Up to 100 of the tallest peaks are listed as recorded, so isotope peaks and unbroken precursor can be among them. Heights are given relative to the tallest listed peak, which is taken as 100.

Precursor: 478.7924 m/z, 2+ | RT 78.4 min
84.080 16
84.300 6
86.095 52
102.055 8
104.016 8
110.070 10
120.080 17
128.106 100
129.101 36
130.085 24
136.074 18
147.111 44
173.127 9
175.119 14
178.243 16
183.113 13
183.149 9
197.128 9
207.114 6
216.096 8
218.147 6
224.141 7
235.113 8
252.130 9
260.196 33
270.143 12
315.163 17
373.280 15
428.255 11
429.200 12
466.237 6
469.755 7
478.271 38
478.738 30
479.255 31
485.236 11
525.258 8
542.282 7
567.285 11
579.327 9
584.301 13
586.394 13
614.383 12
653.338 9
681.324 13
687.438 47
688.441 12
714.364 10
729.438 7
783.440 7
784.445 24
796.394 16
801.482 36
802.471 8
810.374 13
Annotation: 147.111 = y1 +K, 260.196 = y2 +L, 373.280 = y3 +I, 586.394 = y5 +NV, 687.438 = y6 +T, 801.482 = y7 +N, 270.143 = b2 +[+42.0106]-LN, 485.236 = b4 +TN, 584.301 = b5 +V, 129.101 = y1-H2O, 130.085 = y1-NH3, 784.445 = y7-NH3, 252.130 = b2-H2O, 567.285 = b5-NH3, 128.106 = a1, 216.096 = int NT, 315.163 = int TNV, 84.080 = immonium K-NH3, 86.095 = immonium L/I, 688.441 = y6 iso1
Best candidate: [+42.0106]-LNTNVILK
ID confidence: strong, 85%
Competing matches: n/a
Molecular formula: C43H77N11O13
Calculated mass: 955.5702 Da
Error: +0.0 ppm
Explained intensity: 56%
Backbone bonds with an ion: 7 of 7
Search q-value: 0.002

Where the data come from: Experimental condition: organism: Saccharomyces cerevisiae. The proteins were cleaved with trypsin. The experiment used HCD for fragmentation.